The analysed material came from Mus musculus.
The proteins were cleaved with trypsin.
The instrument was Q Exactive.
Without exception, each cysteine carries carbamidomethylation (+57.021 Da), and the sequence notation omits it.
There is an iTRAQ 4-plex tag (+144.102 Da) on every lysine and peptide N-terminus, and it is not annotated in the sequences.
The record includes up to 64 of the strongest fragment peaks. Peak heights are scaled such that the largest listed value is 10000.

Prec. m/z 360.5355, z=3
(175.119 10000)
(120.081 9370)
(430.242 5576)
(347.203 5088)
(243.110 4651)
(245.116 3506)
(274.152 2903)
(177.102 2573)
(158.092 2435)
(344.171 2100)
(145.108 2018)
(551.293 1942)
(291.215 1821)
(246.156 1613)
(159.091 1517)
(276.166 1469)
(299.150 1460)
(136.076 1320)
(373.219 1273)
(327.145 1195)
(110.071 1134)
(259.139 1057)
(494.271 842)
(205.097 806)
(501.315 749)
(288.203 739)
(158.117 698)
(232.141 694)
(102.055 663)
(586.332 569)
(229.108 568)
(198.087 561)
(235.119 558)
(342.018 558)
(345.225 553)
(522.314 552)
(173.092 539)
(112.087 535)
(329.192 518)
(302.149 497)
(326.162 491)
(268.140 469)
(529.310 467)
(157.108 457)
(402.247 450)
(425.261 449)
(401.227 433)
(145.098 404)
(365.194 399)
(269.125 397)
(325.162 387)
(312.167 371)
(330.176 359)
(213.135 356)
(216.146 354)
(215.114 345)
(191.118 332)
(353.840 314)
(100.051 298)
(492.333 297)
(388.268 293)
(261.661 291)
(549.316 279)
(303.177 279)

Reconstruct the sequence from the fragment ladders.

Precursor: m/z 360.5355; charge: 3+; neutral mass: 1078.585 Da.

y ions read from the C-terminal end; the starting point is water plus a proton (19.018):
y1 175.119: +156.101 = R
y2 276.166: +101.047 = T
y3 347.203: +71.037 = A
y4 494.271: +147.068 = F
y5 551.293: +57.022 = G
From the final y ion to the whole peptide (MH+): 528.30 = a gap of unknown composition

b series, reading in from the N-terminus, initial value a proton (1.007):
b1 274.152: +273.145 = E with the terminal +144.10
b2 373.219: +99.067 = V
b3 430.242: +57.023 = G
b4 529.310: +99.068 = V
b5 586.332: +57.022 = G

Result: EVGVGFATR, 1078.589 Da (calculated).

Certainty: firm
Assigned peaks:
| m/z | ion |
|---|---|
| 102.055 | immonium E |
| 112.087 | immonium R-NH3 |
| 120.081 | immonium F |
| 145.098 | AT-CO internal |
| 145.108 | whole tag |
| 157.108 | y1-H2O+ |
| 158.092 | y1-NH3+ |
| 173.092 | AT internal |
| 175.119 | y1+ |
| 177.102 | GF-CO internal |
| 205.097 | GF internal |
| 246.156 | a1+ |
| 259.139 | y2-NH3+ |
| 274.152 | b1+ |
| 276.166 | y2+ |
| 329.192 | y3-H2O+ |
| 330.176 | y3-NH3+ |
| 345.225 | a2+ |
| 347.203 | y3+ |
| 373.219 | b2+ |
| 402.247 | a3+ |
| 430.242 | b3+ |
| 494.271 | y4+ |
| 501.315 | a4+ |
| 529.310 | b4+ |
| 551.293 | y5+ |
| 586.332 | b5+ |